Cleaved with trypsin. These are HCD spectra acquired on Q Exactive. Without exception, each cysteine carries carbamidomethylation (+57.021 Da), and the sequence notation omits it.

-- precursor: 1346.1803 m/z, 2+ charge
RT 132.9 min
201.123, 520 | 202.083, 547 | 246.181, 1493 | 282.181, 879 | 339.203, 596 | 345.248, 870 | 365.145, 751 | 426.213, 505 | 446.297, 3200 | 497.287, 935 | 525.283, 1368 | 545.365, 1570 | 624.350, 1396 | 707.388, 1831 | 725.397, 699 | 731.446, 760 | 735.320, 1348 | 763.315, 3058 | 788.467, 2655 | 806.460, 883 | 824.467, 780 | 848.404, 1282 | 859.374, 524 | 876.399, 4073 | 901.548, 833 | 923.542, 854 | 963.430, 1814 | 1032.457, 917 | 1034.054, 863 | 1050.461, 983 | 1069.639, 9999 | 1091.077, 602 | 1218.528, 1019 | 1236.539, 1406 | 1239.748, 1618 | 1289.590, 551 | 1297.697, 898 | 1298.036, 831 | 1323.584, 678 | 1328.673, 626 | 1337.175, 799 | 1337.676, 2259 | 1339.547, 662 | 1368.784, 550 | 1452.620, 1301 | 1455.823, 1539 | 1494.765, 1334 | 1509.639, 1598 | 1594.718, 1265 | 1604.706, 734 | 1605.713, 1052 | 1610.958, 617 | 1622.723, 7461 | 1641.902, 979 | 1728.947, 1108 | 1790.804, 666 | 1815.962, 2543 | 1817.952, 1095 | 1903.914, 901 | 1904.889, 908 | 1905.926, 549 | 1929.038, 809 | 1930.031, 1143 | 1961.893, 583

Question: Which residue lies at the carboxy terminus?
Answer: Lysine (K).

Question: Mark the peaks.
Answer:
  246.181 y2
  345.248 y3
  446.297 y4
  545.365 y5
  731.446 y6
  788.467 y7
  901.548 y8
  1069.639 y10
  1239.748 y12
  1368.784 y13
  1455.823 y14
  1641.902 y15
  1728.947 y16
  1815.962 y17
  1929.038 y18
  202.083 b2
  365.145 b3
  763.315 b6
  876.399 b7
  963.430 b8
  1050.461 b9
  1236.539 b10
  1323.584 b11
  1452.620 b12
  1509.639 b13
  1622.723 b14
  1790.804 b16
  1903.914 b17
  859.374 b7-NH3
  1032.457 b9-H2O
  1218.528 b10-H2O
  1604.706 b14-H2O
  1605.713 b14-NH3
  735.320 a6
  848.404 a7
  1594.718 a14
  1337.175 precursor-H2O++
  1337.676 precursor-NH3++
  201.123 LS internal
  282.181 IPA internal
  339.203 GIPA internal
  525.283 PALGW internal
  624.350 PALGWV internal
  1930.031 y18 isotope

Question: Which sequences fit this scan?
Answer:
  SNYFNHLSSWSEGIPALGWVTVVK (99%)

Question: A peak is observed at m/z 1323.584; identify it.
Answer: Peak m/z 1323.584 -> b11: the first 11 residues (SNYFNHLSSWS), charge 1+.

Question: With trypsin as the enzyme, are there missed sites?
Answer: None.

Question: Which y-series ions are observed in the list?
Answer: y2, y3, y4, y5, y6, y7, y8, y10, y12, y13, y14, y15, y16, y17 and y18.